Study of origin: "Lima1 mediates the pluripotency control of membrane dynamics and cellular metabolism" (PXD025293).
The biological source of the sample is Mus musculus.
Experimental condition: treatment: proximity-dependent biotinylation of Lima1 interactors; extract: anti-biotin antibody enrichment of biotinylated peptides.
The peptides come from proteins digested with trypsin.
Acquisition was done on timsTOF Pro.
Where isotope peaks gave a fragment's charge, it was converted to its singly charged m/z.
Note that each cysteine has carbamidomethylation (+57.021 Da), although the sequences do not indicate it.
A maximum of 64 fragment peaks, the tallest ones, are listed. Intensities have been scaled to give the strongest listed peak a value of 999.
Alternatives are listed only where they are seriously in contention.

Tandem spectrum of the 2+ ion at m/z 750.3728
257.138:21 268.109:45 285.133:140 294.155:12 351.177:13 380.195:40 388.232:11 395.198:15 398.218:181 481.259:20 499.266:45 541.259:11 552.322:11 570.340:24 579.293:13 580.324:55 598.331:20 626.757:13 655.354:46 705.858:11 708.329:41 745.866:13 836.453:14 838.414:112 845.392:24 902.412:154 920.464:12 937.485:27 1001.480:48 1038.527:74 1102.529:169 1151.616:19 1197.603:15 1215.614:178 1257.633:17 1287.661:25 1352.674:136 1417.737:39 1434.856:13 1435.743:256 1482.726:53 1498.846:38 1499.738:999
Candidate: FHITVGHETVM[+15.9949]GR (confidence 0.99)
Calculated mass: 1498.7351 Da
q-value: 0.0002
Source protein: Selenocysteine-specific elongation factor (Eefsec, Q9JHW4)
Position in protein: 321-333
Ions assigned:
579.293 y5
708.329 y6
845.392 y7
902.412 y8
1001.480 y9
1102.529 y10
1215.614 y11
1352.674 y12
285.133 b2
398.218 b3
499.266 b4
598.331 b5
655.354 b6
838.414 y8-64
937.485 y9-64
1038.527 y10-64
1151.616 y11-64
1197.603 y11-18
481.259 b4-18
580.324 b5-18
257.138 a2
570.340 a5
1499.738 p
294.155 internal VGH